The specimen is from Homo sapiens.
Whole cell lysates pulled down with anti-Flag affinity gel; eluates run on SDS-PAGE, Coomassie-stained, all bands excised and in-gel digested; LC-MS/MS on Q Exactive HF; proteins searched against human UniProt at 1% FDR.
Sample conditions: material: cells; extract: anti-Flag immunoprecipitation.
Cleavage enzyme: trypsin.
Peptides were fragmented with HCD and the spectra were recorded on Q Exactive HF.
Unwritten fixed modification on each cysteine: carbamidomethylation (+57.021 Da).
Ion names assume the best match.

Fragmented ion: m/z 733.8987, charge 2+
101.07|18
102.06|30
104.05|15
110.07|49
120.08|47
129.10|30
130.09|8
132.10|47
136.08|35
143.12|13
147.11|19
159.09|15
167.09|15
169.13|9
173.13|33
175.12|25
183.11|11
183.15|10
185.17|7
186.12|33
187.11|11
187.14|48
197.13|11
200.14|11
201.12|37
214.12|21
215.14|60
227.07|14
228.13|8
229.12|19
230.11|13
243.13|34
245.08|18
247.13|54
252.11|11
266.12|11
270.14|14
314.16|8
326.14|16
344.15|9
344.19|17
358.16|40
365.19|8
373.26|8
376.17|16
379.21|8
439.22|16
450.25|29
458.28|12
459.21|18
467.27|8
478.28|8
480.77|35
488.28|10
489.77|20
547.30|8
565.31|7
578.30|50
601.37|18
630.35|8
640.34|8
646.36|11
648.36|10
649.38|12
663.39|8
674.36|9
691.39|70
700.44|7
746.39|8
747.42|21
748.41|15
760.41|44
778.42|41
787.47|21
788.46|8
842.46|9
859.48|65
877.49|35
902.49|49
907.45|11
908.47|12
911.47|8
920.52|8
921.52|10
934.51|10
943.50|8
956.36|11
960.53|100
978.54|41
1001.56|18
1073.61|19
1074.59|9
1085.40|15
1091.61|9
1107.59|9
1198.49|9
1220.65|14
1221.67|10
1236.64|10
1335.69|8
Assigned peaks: imm. Q at 101.07, imm. E at 102.06, imm. H at 110.07, y1 at 132.10, internal LS-CO at 173.13, internal LS-H2O at 183.11, a2 at 186.12, internal SV at 187.11, internal TL-CO at 187.14, internal TL-H2O at 197.13, internal LS at 201.12, b2 at 214.12, internal TL at 215.14, internal ED-H2O at 227.07, y2-H2O at 229.12, internal LE at 243.13, internal ED at 245.08, y2 at 247.13, internal HQ at 266.12, y3-H2O at 358.16, internal VHQ at 365.19, y3 at 376.17, internal HQL at 379.21, b4 at 450.25, internal TLED at 459.21, internal VHQL at 478.28, b9-H2O(2+) at 480.77, b9(2+) at 489.77, b5 at 578.30, a6 at 663.39, b6-NH3 at 674.36, b6 at 691.39, b7-H2O at 760.41, b7 at 778.42, b8-H2O at 859.48, b8 at 877.49, b9-H2O at 960.53, b9 at 978.54, b10-H2O at 1073.61, b10-NH3 at 1074.59, b10 at 1091.61, y11-NH3 at 1236.64, b12 at 1335.69
Candidate: NVVHQLSVTLEDL
Confidence: very high, 99%
Share of listed intensity explained: 62%
Cleavages seen: 10 of 12
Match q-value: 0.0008
Termini: one end was not made by the enzyme